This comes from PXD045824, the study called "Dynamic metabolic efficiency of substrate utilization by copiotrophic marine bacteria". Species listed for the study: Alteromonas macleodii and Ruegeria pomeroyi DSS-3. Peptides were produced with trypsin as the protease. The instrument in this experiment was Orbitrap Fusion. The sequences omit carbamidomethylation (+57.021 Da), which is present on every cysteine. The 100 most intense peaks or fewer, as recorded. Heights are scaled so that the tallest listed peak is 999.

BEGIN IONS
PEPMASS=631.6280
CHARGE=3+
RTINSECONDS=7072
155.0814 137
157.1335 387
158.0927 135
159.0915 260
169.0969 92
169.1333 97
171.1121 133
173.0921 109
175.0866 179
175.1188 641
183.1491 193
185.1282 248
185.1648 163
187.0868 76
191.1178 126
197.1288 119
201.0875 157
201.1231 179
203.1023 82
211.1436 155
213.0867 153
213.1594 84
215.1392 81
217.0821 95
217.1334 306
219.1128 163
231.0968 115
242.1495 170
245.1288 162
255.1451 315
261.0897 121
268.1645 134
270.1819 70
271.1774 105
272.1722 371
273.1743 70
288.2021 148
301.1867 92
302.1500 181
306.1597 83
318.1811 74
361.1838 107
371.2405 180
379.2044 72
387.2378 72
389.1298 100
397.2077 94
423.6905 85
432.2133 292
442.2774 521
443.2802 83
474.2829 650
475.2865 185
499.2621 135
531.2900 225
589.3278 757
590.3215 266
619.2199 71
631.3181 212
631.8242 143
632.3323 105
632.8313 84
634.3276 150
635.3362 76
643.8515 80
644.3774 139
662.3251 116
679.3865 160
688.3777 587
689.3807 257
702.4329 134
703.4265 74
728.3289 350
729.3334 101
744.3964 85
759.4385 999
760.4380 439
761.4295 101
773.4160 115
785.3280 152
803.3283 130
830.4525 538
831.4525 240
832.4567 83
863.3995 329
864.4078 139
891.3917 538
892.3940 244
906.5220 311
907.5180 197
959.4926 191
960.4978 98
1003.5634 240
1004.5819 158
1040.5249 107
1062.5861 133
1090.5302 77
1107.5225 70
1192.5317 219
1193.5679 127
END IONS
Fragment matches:
- y1, 175.1188
- y2, 288.2021
- y3, 474.2829
- y5, 688.3777
- y7, 830.4525
- y8, 959.4926
- y9, 1090.5302
- b2, 185.1282
- y1-NH3, 158.0927
- y2-NH3, 271.1774
- b3-H2O, 268.1645
- b4-H2O, 397.2077
- b8-H2O, 785.3280
- a2, 157.1335
- int AAV, 242.1495
- int TDGD, 389.1298
- Imm-W, 159.0915
- y3 13C, 475.2865
- y5 13C, 689.3807
- y7 13C, 831.4525
- y7 13C2, 832.4567
- y8 13C, 960.4978
Putative peptide: ALTETDGDMEAAVDWLR (99%)
Elemental formula: C80H125N21O30S
Intensity explained: 28%
Bond coverage: 8 of 16
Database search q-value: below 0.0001
From protein: Elongation factor Ts (tsf, Q5LRZ5)
Residues: 25-41
Protein's organism: Ruegeria pomeroyi
Observed mass: 1891.862 Da
Probable second peptide in the scan: NDLRDNYPFGLFAVPR (3+, m/z 631.99): y2 272.1722, y3 371.2405, y4 442.2774, b4 499.2621, y6 702.4329, b6 728.3289, b7 891.3917, y8 906.5220, b10 1192.5317